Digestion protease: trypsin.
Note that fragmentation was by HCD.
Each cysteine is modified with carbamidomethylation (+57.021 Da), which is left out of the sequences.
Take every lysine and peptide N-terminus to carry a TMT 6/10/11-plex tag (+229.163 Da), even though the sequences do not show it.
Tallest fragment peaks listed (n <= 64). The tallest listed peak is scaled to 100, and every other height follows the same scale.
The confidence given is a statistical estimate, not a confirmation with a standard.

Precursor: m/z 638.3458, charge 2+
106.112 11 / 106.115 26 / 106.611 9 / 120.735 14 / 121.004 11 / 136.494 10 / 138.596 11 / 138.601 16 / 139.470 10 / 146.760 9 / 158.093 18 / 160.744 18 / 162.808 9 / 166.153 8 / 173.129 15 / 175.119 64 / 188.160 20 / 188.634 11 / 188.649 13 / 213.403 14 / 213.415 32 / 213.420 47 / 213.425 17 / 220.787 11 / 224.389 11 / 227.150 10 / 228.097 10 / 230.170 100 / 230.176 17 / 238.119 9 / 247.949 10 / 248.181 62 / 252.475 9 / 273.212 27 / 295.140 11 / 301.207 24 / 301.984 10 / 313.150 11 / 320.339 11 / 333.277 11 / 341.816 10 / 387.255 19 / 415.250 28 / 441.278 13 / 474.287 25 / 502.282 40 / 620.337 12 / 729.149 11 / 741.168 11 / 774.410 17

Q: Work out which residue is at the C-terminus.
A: Arginine, symbol R.

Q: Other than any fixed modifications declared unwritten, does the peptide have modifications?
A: No modification to report.

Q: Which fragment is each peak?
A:
175.12 y1 +R
620.34 y6
774.41 y8 +PG
301.21 b1 +A
415.25 b2 +N
502.28 b3 +S
158.09 y1-NH3
273.21 a1
387.26 a2
474.29 a3
313.15 int(PGTG)
230.17 whole tag

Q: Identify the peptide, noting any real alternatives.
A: ANSPGTGSTVR (almost certain, 98%)

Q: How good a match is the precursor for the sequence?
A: With a calculated m/z of 638.3464, the error comes to -0.9 ppm.

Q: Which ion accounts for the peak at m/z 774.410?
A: The ion y8 gives the peak at m/z 774.410; it corresponds to the last 8 residues (PGTGSTVR), charge 1+.